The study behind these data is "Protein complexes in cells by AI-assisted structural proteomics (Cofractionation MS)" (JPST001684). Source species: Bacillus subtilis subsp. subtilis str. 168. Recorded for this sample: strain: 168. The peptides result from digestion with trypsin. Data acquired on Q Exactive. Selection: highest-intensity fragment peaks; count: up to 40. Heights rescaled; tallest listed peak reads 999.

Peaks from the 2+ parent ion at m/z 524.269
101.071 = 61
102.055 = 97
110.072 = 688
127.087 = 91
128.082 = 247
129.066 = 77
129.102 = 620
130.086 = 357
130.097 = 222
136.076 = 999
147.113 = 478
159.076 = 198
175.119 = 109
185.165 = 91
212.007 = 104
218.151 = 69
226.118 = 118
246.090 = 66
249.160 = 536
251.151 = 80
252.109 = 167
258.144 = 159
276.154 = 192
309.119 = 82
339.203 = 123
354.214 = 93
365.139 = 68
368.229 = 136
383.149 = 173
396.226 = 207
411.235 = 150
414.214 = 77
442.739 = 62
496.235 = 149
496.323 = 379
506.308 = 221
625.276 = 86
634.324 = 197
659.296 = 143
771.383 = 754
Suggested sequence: YLHNMIEK (99%)
Protein: Uncharacterized oxidoreductase YvaG (yvaG, O32229)
Protein's organism: Bacillus subtilis
Neutral mass: 1046.523 Da
Residues the ladder does not order: N4-M5
Annotation: 136.076 (Imm-Y) | 771.383 (y6) | 110.072 (Imm-H) | 129.102 (y1-H2O) | 249.160 (a2) | 147.113 (y1) | 130.086 (y1-NH3) | 634.324 (y5) | 276.154 (y2) | 383.149 (internal HNM) | 252.109 (internal HN) | 258.144 (y2-H2O) | 496.235 (internal LHNM) | 659.296 (b5) | 102.055 (Imm-E) | 251.151 (internal LH) | 414.214 (b3) | 246.090 (internal NM) | 442.739 (y7²⁺)